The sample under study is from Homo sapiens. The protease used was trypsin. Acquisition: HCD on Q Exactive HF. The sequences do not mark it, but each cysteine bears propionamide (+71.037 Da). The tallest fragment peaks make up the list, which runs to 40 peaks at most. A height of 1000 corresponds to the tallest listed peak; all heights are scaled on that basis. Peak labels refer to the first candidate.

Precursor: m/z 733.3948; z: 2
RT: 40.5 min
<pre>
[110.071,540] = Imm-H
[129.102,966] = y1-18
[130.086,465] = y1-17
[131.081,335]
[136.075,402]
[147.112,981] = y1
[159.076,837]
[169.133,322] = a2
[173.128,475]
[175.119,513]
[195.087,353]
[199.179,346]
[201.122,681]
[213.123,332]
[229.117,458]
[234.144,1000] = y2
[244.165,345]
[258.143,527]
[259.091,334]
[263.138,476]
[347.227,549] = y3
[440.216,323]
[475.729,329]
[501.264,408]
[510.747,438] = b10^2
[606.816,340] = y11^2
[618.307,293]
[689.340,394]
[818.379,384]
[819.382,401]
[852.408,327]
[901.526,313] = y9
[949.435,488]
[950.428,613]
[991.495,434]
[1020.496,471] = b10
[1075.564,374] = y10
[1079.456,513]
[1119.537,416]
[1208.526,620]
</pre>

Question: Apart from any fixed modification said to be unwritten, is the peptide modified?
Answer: None.

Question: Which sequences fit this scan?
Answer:
1) PVGHCLEAAAVLSK - very strong, 99%

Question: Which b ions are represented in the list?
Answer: b10.

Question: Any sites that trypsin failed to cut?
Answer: None.

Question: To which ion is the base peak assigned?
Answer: Ion y2 is the peak at m/z 234.144: the last 2 residues (SK), charge 1+.

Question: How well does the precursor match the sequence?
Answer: Calculated m/z: 733.3952; error: -0.6 ppm.